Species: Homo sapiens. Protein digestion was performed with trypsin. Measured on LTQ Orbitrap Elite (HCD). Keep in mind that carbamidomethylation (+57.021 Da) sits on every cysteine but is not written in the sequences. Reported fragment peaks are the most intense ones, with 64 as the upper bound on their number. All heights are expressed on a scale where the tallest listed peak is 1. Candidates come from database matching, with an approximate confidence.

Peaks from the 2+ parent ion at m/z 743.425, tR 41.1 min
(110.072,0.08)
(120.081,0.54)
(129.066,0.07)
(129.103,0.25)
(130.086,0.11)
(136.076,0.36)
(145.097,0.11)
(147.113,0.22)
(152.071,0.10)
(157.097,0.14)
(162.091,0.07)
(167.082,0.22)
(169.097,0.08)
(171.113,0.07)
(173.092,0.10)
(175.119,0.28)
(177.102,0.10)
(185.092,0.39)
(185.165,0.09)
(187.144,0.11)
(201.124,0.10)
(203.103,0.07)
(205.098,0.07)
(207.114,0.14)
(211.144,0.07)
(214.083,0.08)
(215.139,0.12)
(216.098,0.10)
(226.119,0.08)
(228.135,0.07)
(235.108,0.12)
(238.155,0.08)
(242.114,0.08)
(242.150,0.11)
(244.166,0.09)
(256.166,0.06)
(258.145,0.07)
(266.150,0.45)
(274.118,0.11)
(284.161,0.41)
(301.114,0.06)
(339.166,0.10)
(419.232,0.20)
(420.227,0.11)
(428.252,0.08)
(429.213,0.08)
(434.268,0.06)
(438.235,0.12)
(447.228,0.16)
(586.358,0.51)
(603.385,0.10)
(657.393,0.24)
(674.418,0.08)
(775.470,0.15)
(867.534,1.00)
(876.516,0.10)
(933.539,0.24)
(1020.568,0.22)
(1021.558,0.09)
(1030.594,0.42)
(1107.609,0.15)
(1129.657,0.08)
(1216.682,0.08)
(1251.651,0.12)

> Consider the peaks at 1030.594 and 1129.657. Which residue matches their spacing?
It works out to 99.063, which fits valine (V) (residue mass 99.068).

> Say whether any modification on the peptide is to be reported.
None to report.

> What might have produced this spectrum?
1) TAPSVYPLAPGTALK | 99%

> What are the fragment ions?
147.113 y1; 586.358 y6; 657.393 y7; 867.534 y9; 434.268 y9(2+); 1030.594 y10; 1129.657 y11; 1216.682 y12; 173.092 b2; 129.103 y1-18; 130.086 y1-17; 339.166 b4-18; 438.235 b5-18; 145.097 a2; 242.150 a3; 226.119 APG internal; 266.150 PSV-18 internal; 284.161 PSV internal; 136.076 Imm-Y

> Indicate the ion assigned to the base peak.
m/z 867.534 = y9; the last 9 residues (PLAPGTALK), charge 1+.

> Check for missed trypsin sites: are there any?
No, none.

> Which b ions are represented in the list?
b2.

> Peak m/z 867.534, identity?
m/z 867.534 is labelled y9, which refers to the last 9 residues (PLAPGTALK), charge 1+.